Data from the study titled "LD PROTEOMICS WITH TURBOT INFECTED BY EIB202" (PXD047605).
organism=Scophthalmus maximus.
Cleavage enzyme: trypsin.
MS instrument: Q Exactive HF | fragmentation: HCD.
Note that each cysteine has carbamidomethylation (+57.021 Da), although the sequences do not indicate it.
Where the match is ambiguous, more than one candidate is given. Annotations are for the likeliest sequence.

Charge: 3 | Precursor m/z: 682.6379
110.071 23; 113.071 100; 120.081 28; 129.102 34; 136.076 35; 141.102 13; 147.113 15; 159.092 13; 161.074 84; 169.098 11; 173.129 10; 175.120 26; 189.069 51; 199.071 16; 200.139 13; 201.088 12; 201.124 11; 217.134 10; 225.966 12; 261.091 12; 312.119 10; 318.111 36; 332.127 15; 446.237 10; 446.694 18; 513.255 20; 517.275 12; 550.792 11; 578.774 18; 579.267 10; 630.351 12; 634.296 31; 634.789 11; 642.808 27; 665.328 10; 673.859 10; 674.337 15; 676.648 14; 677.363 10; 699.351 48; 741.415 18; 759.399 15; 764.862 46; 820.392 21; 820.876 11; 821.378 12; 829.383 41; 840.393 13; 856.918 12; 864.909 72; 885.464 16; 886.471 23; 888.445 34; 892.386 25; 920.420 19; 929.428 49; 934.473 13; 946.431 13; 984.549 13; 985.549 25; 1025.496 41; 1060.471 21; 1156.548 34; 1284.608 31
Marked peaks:
175.120: y1 +R
446.237: y4 +AAE
517.275: y5 +A
630.351: y6 +L
759.399: y7 +E
888.445: y8 +E
1025.496: y9 +H
513.255: y9^2+
1156.548: y10 +M
578.774: y10^2+
1284.608: y11 +Q
642.808: y11^2+
699.351: y12^2+ +I
764.862: y13^2+ +M
829.383: y14^2+ +E
864.909: y15^2+ +A
929.428: y16^2+ +E
189.069: b2 +GM
318.111: b3 +E
634.296: y11-17^2+
820.392: y14-18^2+
820.876: y14-17^2+
920.420: y16-18^2+
161.074: a2
676.648: p-18^3+
201.088: EA internal
261.091: ME internal
332.127: MEA internal
110.071: immonium H
821.378: y14-17^2+ isotope
Ranking:
- GMEAEMIQMHEELAAAER [fairly confident]
Molecular formula: C83H136N24O30S3 | Monoisotopic mass: 2044.9016 Da | Precursor mass error: -4.8 ppm | Intensity explained: 59% | Precursor neutral mass: 2044.892 Da | Residues the ladder does not order: G1-M2, A15-E17